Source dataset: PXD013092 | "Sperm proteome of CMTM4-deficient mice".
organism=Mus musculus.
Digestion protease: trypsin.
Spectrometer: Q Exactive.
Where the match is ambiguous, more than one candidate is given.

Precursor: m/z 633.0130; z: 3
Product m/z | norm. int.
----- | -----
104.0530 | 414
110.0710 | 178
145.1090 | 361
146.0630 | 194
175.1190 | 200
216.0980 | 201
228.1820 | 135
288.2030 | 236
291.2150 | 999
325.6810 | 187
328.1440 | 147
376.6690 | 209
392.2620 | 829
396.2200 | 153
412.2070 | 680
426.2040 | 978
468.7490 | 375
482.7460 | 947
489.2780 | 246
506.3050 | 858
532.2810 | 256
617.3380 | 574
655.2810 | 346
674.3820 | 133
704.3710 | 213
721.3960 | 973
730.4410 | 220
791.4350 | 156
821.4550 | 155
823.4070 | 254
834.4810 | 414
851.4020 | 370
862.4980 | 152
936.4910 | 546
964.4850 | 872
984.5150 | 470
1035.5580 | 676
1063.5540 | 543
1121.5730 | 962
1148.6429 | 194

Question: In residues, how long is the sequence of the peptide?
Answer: Residue count: 15.

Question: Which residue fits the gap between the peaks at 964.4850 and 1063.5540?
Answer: The interval measures 99.0690 and matches valine (V), residue mass 99.0684.

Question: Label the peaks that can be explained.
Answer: y1 +K(+144.10) = 291.2150 | y2 +T = 392.2620 | y3 +N = 506.3050 | y5 +SQ = 721.3960 | y6 +L = 834.4810 | y14^2+ = 862.4980 | b5 = 655.2810 | b5^2+ = 328.1440 | b6^2+ +P = 376.6690 | b7 +V = 851.4020 | b7^2+ = 426.2040 | b8 +L = 964.4850 | b8^2+ = 482.7460 | b9 +V = 1063.5540 | b9^2+ = 532.2810 | y3-NH3 = 489.2780 | y4-NH3 = 617.3380 | y5-NH3 = 704.3710 | a1 = 146.0630 | a7 = 823.4070 | a8 = 936.4910 | a9 = 1035.5580 | SQ internal = 216.0980 | imm. M = 104.0530 | imm. H = 110.0710 | whole tag = 145.1090

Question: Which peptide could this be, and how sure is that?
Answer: (+42.01)-MMGHRPVLVLSQNTK(+144.10) - secure, 99%

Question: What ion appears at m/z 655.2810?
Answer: Peak at m/z 655.2810, assigned b5: the first 5 residues (MMGHR), charge 1+.

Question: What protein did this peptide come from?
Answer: T-complex protein 1 subunit gamma (Cct3, P80318), residues 1 to 15; number of other genes with the same peptide: 1.

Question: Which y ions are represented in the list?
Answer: y1, y2, y3, y5, y6 and y14.